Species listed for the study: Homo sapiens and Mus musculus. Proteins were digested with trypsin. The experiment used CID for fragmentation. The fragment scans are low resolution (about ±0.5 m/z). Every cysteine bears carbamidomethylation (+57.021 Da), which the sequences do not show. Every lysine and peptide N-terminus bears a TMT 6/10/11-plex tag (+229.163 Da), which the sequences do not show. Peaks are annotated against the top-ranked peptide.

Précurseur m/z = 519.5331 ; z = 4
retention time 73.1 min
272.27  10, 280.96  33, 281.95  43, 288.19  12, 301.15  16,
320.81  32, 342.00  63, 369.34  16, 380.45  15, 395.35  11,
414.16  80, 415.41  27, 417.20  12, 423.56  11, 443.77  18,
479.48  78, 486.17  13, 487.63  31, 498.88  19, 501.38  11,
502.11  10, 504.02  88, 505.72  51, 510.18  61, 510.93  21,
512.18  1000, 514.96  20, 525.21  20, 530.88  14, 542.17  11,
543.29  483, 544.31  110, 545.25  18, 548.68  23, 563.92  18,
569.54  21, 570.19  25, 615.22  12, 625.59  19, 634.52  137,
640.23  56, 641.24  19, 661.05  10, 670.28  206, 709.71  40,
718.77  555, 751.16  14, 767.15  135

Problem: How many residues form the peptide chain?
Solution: The peptide has 16 residues.

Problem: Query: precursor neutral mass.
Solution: 2074.103 Da, found by subtracting 1.00728 from the m/z and multiplying the difference by 4.

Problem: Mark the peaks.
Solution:
512.18	y8^2
670.28	y11^2 +AED
718.77	y12^2 +P
767.15	y13^2 +P
414.16	b2 +AL
543.29	b3 +E
640.23	b4 +P
504.02	y8-NH3^2
634.52	y10^2 or b15^3
544.31	b3 iso1
641.24	b4 iso1

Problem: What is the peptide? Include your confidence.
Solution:
* ALEPPAEDHRDEVVLR	99%

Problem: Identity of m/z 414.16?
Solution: The peak at m/z 414.16 is assigned to b2, which represents the first 2 residues (AL), charge 1+.

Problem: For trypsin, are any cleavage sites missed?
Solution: Missed sites: 1, after R10.

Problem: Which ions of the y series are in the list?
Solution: y8, y11, y12 and y13.